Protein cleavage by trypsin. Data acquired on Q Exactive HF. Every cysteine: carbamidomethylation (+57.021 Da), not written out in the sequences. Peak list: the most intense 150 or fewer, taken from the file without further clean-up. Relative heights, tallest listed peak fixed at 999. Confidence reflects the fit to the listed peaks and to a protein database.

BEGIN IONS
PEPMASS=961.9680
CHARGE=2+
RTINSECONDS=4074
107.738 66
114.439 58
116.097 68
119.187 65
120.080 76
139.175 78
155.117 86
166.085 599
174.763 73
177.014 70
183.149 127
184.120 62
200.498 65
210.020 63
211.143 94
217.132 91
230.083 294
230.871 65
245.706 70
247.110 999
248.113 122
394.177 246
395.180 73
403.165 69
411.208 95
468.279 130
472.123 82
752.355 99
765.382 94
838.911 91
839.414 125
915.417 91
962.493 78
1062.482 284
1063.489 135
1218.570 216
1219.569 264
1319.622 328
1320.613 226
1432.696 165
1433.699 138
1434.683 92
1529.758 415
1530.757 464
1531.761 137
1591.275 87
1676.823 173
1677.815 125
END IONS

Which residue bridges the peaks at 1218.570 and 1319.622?
Observed 101.052, residue mass 101.048, matched to threonine (T).

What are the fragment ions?
y6 752.355, y7 915.417, y8 1062.482, y10 1218.570, y11 1319.622, y12 1432.696, y13 1529.758, y13 2+ 765.382, y14 1676.823, y14 2+ 838.911, b2 247.110, b3 394.177, int PL-CO 183.149, int PL 211.143, int PLTGV 468.279, Imm-F 120.080, b2 iso1 248.113, b3 iso1 395.180, y14 2+ iso1 839.414, y8 iso1 1063.489, y10 iso1 1219.569, y12 iso1 1433.699, y13 iso1 1530.757, y13 iso2 1531.761, y14 iso1 1677.815

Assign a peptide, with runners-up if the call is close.
  VM(+15.99)FPLTGVFYNEQYAK (0.99)

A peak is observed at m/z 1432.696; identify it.
You are looking at y12 at m/z 1432.696, which corresponds to the last 12 residues (LTGVFYNEQYAK), charge 1+.

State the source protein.
Uncharacterized protein LOC116294986 (LOC116294986, A0A6P8HTI4, Actinia tenebrosa), residues 107 to 122.